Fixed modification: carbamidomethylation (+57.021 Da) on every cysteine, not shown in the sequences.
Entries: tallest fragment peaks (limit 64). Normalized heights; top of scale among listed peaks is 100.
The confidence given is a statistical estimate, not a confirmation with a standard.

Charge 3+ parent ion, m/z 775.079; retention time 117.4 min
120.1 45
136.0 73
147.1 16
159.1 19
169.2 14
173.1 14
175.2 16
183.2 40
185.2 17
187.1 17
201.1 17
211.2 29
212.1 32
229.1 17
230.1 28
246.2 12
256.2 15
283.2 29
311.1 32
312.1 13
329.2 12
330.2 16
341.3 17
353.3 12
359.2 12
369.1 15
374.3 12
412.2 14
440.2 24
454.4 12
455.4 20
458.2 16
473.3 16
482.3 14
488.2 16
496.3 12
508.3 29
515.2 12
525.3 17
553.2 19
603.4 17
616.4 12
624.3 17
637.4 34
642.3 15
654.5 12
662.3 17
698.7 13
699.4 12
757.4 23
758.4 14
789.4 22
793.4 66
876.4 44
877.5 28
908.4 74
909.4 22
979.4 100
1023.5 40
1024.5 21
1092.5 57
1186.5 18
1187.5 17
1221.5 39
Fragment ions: {"147.1": "y1", "246.2": "y2", "359.2": "y3", "488.2": "y4", "603.4": "y5", "789.4": "y6", "876.4": "y7", "1023.5": "y8", "1186.5": "y9", "698.7": "y11++", "187.1": "b2", "642.3": "b7", "229.1": "y2-NH3", "341.3": "y3-H2O", "256.2": "b3-H2O", "624.3": "b7-H2O", "455.4": "b10-H2O++", "120.1": "imm F", "136.0": "imm Y", "877.5": "y7 M+1"}
Peptide call: VSSPIGTITAPLYFSWDELVK (99%)
Modifications: none
Explained intensity: 31%
Bonds covered: 12 of 20
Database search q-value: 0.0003
Protein match: Putative virion structural protein 2 (SPN3US_0048, G5DEE1)
Residues: 425-445
Taxon: Salmonella phage
Stretches of unproven order: V1-S2, S3-T7, I8-A10, P11-L12

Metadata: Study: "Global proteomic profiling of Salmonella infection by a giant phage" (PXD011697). Species sampled: Salmonella phage SPN3US. Recorded for this sample: material: cells; medium: M9CA medium with glucose. Digested with trypsin. Mass spectrometer used: Orbitrap Fusion Lumos. Expect fragment mass errors of up to 0.5 m/z.